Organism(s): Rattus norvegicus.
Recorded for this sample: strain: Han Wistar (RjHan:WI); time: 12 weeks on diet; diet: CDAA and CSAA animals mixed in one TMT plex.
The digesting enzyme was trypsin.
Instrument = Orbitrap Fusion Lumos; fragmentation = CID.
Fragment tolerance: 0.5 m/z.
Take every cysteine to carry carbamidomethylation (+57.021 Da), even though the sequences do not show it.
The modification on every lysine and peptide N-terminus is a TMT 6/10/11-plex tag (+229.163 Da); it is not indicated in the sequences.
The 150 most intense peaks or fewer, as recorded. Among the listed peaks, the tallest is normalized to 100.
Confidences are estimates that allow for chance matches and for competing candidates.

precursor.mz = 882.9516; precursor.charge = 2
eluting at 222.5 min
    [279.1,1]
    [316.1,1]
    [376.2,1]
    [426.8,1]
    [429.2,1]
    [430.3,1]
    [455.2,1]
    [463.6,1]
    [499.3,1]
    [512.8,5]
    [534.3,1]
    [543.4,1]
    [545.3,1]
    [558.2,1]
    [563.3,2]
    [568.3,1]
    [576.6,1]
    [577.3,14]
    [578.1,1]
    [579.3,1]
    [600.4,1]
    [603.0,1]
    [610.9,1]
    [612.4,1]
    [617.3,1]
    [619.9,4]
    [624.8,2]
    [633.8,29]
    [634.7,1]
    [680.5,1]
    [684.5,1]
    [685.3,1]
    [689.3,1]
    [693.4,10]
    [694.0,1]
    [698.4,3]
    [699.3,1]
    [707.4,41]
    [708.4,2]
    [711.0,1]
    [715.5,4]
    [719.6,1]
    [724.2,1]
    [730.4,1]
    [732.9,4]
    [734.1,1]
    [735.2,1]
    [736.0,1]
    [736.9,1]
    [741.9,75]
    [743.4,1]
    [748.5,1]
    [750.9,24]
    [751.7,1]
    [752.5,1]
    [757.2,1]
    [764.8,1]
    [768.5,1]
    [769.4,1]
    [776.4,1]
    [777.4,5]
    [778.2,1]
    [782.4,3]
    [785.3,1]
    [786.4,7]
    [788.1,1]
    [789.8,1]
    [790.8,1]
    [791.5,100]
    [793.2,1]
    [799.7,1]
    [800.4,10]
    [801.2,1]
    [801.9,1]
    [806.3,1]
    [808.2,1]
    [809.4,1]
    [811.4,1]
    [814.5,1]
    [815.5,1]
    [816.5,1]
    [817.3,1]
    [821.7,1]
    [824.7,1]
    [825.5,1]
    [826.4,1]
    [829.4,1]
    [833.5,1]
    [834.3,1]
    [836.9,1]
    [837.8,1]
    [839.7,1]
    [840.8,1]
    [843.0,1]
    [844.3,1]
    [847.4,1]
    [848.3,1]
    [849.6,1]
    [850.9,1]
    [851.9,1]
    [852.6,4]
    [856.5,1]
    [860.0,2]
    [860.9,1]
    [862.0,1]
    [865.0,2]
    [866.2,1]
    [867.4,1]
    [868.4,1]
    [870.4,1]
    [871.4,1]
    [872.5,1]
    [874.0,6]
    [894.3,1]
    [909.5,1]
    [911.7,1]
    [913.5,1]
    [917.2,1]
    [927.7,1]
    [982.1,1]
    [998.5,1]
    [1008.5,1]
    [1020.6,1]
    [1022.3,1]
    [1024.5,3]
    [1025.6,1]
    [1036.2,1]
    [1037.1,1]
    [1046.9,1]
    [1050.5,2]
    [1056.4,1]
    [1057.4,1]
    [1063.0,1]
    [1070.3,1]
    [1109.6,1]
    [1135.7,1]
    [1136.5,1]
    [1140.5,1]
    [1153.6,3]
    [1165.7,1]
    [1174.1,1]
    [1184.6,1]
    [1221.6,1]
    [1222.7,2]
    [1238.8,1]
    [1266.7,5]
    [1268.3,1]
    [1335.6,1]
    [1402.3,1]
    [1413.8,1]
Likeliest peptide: TVIGDHGDELFSVF - possible; alternatively TVIGDHGDEIFSVF - possible
The I/L forms fit the peaks equally well.
Observed mass: 1763.889 Da
Marked peaks, assuming the first: 1050.5 (y9+), 715.5 (b5+), 852.6 (b6+), 1024.5 (b8+), 512.8 (b8++), 1153.6 (b9+), 577.3 (b9++), 1266.7 (b10+), 633.8 (b10++), 707.4 (b11++), 750.9 (b12++), 800.4 (b13++), 741.9 (b12-H2O++), 791.5 (b13-H2O++), 874.0 (p-H2O++), 1025.6 (b8+ isotope)